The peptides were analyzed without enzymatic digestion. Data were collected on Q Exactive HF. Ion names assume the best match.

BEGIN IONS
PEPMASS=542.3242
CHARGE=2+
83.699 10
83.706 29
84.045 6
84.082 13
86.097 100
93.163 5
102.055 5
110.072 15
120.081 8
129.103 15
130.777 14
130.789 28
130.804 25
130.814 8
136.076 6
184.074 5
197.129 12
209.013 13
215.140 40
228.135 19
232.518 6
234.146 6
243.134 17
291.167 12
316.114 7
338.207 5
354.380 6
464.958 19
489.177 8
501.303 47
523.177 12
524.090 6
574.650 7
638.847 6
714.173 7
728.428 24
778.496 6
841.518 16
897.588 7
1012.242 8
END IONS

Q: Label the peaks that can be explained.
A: y2 (234.15); y3 (291.17); y5 (501.30); y7 (728.43); y8 (841.52); b2 (243.13); y1-H2O (129.10); b3-H2O (338.21); a1 (102.06); a2 (215.14); int. IN (228.14); imm. E-H2O (84.05); imm. K-NH3 (84.08); imm. L/I (86.10)

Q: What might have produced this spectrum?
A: EIINLPIGSK (99%)

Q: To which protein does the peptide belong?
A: Ensconsin (MAP7, Q14244), residues 694 to 703.

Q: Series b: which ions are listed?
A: b2.